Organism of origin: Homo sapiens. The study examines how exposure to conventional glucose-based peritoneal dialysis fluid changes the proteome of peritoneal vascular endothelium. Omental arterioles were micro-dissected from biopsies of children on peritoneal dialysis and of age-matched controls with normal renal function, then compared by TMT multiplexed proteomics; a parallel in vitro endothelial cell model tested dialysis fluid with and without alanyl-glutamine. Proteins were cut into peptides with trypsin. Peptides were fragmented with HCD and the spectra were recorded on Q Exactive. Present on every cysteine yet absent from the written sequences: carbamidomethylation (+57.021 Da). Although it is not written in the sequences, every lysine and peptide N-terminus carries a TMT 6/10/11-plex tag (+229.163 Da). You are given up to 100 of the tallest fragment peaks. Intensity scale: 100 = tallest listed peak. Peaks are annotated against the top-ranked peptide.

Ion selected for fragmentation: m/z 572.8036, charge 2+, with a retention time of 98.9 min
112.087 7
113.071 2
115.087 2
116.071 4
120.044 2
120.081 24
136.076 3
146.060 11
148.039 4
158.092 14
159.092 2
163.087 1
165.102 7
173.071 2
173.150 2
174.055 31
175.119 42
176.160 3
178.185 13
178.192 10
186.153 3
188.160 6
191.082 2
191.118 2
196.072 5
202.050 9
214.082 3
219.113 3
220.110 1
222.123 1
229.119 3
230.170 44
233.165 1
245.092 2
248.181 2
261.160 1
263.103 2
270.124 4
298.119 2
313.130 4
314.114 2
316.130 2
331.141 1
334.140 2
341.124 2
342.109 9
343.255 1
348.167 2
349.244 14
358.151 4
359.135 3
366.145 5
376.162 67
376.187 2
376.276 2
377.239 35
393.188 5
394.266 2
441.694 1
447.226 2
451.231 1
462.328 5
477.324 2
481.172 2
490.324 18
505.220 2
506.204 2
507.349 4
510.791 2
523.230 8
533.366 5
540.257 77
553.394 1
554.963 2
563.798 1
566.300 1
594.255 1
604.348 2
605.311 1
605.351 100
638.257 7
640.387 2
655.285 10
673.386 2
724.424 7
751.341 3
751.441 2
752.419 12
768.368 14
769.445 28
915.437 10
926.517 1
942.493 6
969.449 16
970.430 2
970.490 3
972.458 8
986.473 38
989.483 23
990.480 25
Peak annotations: 175.119 (y1 +R) | 393.188 (y3 +MS) | 540.257 (y4 +F) | 655.285 (y5 +D) | 768.368 (y6 +I) | 377.239 (b1 +F) | 490.324 (b2 +I) | 605.351 (b3 +D) | 752.419 (b4 +F) | 970.490 (b6 +MS) | 158.092 (y1-NH3) | 376.162 (y3-NH3) | 523.230 (y4-NH3) | 638.257 (y5-NH3) | 751.341 (y6-NH3) | 349.244 (a1) | 462.328 (a2) | 724.424 (a4) | 942.493 (a6) | 563.798 (precursor-H2O^2) | 229.119 (internal-ID) | 263.103 (internal-DF) | 376.187 (internal-IDF) | 481.172 (internal-DFMS) | 112.087 (imm(R-NH3)) | 120.081 (imm(F)) | 230.170 (intact tag)
Candidate: FIDFMSR - 0.95
Formula: C50[13C]4H82N11[15N]O13S
Theoretical neutral mass: 1143.5950 Da
Precursor mass error: -2.0 ppm
Backbone bonds with an ion: 5 of 6
Measured neutral mass: 1143.593 Da
Order not shown by the fragments: M5-S6